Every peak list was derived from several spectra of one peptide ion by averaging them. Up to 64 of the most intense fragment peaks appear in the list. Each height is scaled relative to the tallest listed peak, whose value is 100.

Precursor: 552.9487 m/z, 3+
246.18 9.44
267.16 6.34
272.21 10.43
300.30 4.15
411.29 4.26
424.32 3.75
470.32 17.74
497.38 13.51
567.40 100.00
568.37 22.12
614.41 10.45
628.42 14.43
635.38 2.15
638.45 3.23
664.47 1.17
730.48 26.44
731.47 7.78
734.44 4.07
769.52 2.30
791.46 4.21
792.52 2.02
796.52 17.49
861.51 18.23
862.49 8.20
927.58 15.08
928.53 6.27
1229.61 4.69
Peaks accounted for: y(2) (246.18), a(2) (272.21), b(2) (300.30), b(3)-NH3 (411.29), y(4) (470.32), a(4) (497.38), y(5) (567.40), y(5) isotope (568.37), y(6) (730.48), y(6) isotope (731.47), b(7) (796.52), y(7) (861.51), y(7) isotope (862.49), b(8) (927.58), b(8) isotope (928.53), y(11) (1229.61)
Candidates:
- WLKPDGVMYPSHAR [very strong]
Modified residues: none
Formula: C76H113N21O19S
Cleavages seen: 7 of 13
Residues whose order the peaks leave open: W1-L2, P4-V7, S11-H12, A13-R14

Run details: Organism(s): Zea mays. The peptide ions were fragmented by HCD. Fragment masses are of low resolution, good to about 0.5 m/z.